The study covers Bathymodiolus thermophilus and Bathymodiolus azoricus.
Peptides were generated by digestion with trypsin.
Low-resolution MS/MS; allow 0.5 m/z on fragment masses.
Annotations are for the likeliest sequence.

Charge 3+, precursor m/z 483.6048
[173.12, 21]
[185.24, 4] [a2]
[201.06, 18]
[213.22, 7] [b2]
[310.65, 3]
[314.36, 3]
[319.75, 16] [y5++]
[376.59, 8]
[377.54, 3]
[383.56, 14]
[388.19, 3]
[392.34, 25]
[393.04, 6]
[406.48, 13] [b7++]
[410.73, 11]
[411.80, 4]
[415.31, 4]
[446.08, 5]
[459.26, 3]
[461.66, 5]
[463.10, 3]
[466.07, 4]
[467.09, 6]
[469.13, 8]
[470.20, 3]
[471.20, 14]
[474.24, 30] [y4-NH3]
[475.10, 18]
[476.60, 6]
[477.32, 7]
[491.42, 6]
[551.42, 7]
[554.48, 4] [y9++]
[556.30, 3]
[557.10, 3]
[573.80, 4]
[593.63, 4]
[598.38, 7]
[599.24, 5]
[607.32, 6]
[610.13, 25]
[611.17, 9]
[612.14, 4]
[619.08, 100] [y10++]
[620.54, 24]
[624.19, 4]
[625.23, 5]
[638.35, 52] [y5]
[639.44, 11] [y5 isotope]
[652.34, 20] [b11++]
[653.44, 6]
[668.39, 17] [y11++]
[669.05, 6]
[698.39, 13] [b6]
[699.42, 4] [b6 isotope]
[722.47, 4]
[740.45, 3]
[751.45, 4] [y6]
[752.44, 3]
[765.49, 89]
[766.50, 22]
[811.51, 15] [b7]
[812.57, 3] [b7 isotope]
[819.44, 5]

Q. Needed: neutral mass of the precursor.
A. The neutral mass is 1447.793 Da, from (m/z − 1.00728) × 3.

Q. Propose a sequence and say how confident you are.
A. IVEKDLIFNTEK
Chance of being right: 0.99

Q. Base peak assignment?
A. m/z 619.08: y10++, the last 10 residues (EKDLIFNTEK), charge 2+.

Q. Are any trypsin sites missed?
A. 1, C-terminal to K4.

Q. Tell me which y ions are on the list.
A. y5, y6, y9, y10 and y11.